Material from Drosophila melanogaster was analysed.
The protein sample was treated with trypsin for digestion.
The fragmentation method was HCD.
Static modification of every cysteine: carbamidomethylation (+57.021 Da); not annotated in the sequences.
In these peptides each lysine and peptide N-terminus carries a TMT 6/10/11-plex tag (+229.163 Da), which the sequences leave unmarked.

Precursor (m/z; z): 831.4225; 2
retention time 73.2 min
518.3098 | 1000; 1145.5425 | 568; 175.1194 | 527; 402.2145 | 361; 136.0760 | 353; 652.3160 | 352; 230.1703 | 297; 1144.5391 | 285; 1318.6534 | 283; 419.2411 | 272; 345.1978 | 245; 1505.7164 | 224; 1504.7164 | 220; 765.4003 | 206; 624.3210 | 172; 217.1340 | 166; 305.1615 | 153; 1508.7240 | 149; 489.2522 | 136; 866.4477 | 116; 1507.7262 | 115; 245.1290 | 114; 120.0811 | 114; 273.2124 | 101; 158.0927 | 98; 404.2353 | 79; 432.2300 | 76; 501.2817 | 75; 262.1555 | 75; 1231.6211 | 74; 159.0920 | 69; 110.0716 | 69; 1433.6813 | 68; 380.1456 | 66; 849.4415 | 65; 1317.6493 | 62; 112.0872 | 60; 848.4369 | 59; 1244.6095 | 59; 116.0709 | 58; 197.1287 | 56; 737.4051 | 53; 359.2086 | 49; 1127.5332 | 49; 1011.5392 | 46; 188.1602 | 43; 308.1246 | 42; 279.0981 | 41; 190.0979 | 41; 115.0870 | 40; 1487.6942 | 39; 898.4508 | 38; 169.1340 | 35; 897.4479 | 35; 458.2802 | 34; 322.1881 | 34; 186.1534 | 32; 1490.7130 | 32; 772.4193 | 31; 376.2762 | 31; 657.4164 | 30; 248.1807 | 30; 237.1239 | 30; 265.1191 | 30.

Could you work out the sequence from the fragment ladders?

The precursor sits at m/z 831.4225 with charge 2+, so the neutral mass is 1660.830 Da.

y ions: C-terminus first, starting mass water plus a proton (19.018):
y1 175.1194: +156.1016 = R
y2 322.1881: +147.0687 = F
y3 419.2411: +97.0530 = P
y4 518.3098: +99.0687 = V
y ion 897.4479: +379.1381 = a gap, left open
y ion 1317.6493: +420.2014 = a gap, left open
The whole peptide (MH+) lies 344.19 above the last y ion, matching D with the terminal +229.16

b ladder, read from the N-terminal end, beginning with a proton (1.007):
b1 345.1978: +344.1905 = D with the terminal +229.16
b2 432.2300: +87.0322 = S
b3 489.2522: +57.0222 = G
b4 652.3160: +163.0638 = Y
b5 765.4003: +113.0843 = L/I
b6 866.4477: +101.0474 = T
b8 1144.5391: +278.0914 = tentatively D + Y, or F + M, or M + M(+15.99), order unknown

Partial sequence: DSGYLT{278.0914}VPFR. L = Leu or Ile.

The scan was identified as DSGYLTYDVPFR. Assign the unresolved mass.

The gap of 278.0914 is YD, calculated 278.090.
The whole peptide comes to 1660.830 Da, against 1660.830 measured.

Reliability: very high
Assignments: [(112.0872, "R-NH3 immonium"), (120.0811, "F immonium"), (136.0760, "Y immonium"), (158.0927, "y1-NH3"), (169.1340, "internal-VP-CO"), (175.1194, "y1"), (197.1287, "internal-VP"), (217.1340, "internal-PF-CO"), (230.1703, "cleaved tag"), (237.1239, "internal-TY-CO"), (245.1290, "internal-PF"), (265.1191, "internal-TY"), (279.0981, "internal-YD"), (305.1615, "y2-NH3"), (308.1246, "internal-SGY"), (322.1881, "y2"), (345.1978, "b1"), (380.1456, "internal-TYD"), (402.2145, "y3-NH3"), (404.2353, "a2"), (419.2411, "y3"), (432.2300, "b2"), (489.2522, "b3"), (501.2817, "y4-NH3"), (518.3098, "y4"), (624.3210, "a4"), (652.3160, "b4"), (737.4051, "a5"), (765.4003, "b5"), (848.4369, "b6-H2O"), (866.4477, "b6"), (897.4479, "y7"), (898.4508, "y7 iso1"), (1144.5391, "b8"), (1317.6493, "y11")]